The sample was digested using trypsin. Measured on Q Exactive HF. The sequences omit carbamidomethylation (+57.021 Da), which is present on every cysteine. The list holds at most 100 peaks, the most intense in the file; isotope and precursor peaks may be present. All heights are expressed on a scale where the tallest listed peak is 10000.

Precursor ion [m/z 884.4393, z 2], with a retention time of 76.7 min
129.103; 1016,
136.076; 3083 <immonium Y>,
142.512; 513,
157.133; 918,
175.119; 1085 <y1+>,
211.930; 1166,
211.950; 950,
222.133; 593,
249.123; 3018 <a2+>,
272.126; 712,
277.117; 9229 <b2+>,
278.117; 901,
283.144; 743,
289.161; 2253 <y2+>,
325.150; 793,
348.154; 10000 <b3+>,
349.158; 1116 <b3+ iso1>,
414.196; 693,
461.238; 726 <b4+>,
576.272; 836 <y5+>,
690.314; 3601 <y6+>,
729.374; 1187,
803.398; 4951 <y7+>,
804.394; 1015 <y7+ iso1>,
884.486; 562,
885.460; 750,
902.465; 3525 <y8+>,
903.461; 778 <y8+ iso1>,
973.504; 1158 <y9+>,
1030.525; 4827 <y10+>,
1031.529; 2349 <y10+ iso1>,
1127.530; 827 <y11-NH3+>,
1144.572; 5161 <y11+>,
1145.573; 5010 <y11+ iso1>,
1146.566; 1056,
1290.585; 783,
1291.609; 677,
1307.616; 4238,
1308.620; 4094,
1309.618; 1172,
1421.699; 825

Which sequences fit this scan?
1. FEALYNGAVINTGENR (very strong, 99%)